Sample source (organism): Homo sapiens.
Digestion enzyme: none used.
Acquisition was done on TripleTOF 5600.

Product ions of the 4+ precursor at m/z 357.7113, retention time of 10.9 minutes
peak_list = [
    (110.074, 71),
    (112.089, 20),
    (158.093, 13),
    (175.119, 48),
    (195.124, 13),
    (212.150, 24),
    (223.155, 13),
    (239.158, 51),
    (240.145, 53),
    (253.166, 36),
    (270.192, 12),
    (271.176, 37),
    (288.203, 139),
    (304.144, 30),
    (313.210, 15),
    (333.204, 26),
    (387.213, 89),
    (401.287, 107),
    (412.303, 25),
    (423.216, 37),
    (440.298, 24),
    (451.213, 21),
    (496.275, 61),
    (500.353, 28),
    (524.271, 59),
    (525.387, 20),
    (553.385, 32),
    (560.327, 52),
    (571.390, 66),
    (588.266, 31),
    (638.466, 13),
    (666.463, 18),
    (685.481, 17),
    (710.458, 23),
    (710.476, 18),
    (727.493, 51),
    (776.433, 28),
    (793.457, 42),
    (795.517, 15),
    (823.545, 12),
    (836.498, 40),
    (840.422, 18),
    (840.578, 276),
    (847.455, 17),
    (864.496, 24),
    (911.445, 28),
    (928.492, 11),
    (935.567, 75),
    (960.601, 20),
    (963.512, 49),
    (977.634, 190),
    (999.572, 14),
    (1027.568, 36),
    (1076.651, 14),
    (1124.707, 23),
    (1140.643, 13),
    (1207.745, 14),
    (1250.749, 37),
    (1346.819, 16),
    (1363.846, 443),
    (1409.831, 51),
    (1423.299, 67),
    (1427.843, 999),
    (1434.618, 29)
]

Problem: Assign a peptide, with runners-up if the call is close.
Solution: RM[+15.9949]FHIRAVILR - 99%

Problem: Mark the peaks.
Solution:
- y1, 175.119
- y2, 288.203
- y3, 401.287
- y4, 500.353
- y5, 571.390
- y6, 727.493
- y7, 840.578
- y8, 977.634
- y9, 1124.707
- b2, 304.144
- b3, 451.213
- b4, 588.266
- b7, 928.492
- b8, 1027.568
- b9, 1140.643
- y1-NH3, 158.093
- y2-H2O, 270.192
- y2-NH3, 271.176
- y6-NH3, 710.476
- y7-NH3, 823.545
- y8-NH3, 960.601
- y10-CH4SO, 1207.745
- b2-CH4SO, 240.145
- b3-CH4SO, 387.213
- b4-CH4SO, 524.271
- b6-CH4SO, 793.457
- b6-NH3, 840.422
- b7-CH4SO, 864.496
- b9-CH4SO, 1076.651
- a3, 423.216
- a8, 999.572
- p, 1427.843
- int. IRAV, 440.298
- Imm-H, 110.074

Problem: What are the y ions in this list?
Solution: y1, y2, y3, y4, y5, y6, y7, y8 and y9.

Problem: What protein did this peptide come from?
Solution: HLA class II histocompatibility antigen, DP alpha 1 chain (HLA-DPA1, P20036), residues 6 to 16.

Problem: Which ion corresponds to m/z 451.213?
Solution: m/z 451.213 represents b3, namely the first 3 residues (RMF), charge 1+.

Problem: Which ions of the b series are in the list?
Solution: b2, b3, b4, b7, b8 and b9.